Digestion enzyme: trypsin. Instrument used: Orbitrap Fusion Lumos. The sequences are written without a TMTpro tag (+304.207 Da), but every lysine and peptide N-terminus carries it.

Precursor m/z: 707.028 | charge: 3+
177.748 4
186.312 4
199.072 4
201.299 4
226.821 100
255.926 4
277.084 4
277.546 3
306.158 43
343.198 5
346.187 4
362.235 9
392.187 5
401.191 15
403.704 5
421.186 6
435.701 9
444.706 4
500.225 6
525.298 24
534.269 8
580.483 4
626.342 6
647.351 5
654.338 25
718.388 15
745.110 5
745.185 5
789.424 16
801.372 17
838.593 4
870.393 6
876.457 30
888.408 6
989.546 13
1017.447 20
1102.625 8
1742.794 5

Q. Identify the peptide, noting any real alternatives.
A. GYEM[+15.9949]SELLSAALLDMR - almost certain

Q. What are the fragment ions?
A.
  277.084 internal EM[+15.9949]
  306.158 y2
  343.198 internal LSAA
  362.235 b1
  421.186 y3
  525.298 b2
  534.269 y4
  626.342 a3
  647.351 y5
  654.338 b3
  718.388 y6
  789.424 y7
  801.372 b4
  870.393 b5-H2O
  876.457 y8
  888.408 b5
  989.546 y9
  1017.447 b6
  1102.625 y10